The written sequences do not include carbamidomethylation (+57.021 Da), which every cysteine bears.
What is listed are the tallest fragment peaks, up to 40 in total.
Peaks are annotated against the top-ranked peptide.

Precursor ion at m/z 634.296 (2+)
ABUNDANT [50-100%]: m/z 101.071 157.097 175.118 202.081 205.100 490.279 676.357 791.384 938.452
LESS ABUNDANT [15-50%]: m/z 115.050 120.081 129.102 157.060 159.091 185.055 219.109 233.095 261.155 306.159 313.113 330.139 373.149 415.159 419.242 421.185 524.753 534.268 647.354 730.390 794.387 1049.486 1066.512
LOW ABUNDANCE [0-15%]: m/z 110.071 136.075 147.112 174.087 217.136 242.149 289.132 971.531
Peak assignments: y1 +R (175.118), y2 +M (306.159), y3 +L (419.242), y4 +A (490.279), y5 +W (676.357), y6 +D (791.384), y7 +F (938.452), y8 +Q (1066.512), b2 +SN (202.081), b3 +Q (330.139), y2-NH3 (289.132), y8-NH3 (1049.486), y8-H2O++ (524.753), b2-NH3 (185.055), b3-NH3 (313.113), a2 (174.087), internal DWA (373.149), immonium Q (101.071), immonium F (120.081), immonium W (159.091)
Matches:
* SNQFDWALMR (confidence 99%)
Modifications: none
Molecular formula: C56H82N16O16S
Explained intensity: 61%
From protein: Leucine-rich PPR motif-containing protein, mitochondrial (LRPPRC, P42704)
Position in protein: 80-89
Protein's organism: Homo sapiens
Order taken from the database: S1-N2
Probable second peptide in the scan: TMLQM[+15.9949]ILCNK, 2+, precursor 634.31. Ions: y1 (147.112), b2 (233.095), y2 (261.155), y3 (421.185), y4 (534.268), y5 (647.354), y6 (794.387)

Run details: The sample was sourced from Homo sapiens. Sample details: run type: fraction series; strain: HCCLM3; material: cells; health: hepatocellular carcinoma; method: Q Exactive, data-dependent LC-MS/MS. Fragmentation used: HCD.